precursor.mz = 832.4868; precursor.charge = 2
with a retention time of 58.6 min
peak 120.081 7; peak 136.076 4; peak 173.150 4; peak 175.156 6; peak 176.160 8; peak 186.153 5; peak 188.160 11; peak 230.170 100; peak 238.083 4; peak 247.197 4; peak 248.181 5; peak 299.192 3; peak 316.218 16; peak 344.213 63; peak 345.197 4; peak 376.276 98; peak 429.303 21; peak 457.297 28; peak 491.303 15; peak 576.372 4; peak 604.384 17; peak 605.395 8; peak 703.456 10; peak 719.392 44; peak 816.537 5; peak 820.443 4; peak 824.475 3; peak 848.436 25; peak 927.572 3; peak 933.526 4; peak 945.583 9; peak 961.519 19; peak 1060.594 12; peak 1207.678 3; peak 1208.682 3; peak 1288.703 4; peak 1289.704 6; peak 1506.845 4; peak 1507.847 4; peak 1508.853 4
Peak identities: 376.276 [y1], 491.303 [y2], 604.384 [y3], 703.456 [y4], 816.537 [y5], 945.583 [y6], 1207.678 [y8], 344.213 [b1], 457.297 [b2], 719.392 [b4], 848.436 [b5], 961.519 [b6], 1060.594 [b7], 1288.703 [b9], 927.572 [y6-H2O], 316.218 [a1], 429.303 [a2], 576.372 [a3], 820.443 [a5], 933.526 [a6], 120.081 [immonium F], 230.170 [tag ion], 1208.682 [y8 13C], 1289.704 [b9 13C]
Assignment: (tmt)-NLFDELVLDK(tmt) (confidence 99%)
Modified residues: a TMT 6/10/11-plex tag on the N-terminus and a TMT 6/10/11-plex tag on K10
Elemental formula: C71[13C]8H128N14[15N]2O22
Precursor mass error: -0.5 ppm
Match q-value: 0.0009
Neutral mass: 1662.959 Da
Order not shown by the fragments: F3-D4

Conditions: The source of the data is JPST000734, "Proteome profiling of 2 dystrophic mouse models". The sample was sourced from Mus musculus. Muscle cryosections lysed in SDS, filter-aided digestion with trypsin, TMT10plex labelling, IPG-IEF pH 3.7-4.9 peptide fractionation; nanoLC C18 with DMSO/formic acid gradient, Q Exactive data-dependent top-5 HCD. The sample: strain: C57BL/6 background; material: tibialis anterior muscle; health: mixed: healthy and Duchenne muscular dystrophy models; time: 80 weeks of age; multiplexed genotypes: wild type, mdx, mdx52 (3 mice each); fraction: IEF fraction 22. Cleavage enzyme: trypsin. The peptide ions were fragmented by HCD; the mass spectrometer was Q Exactive.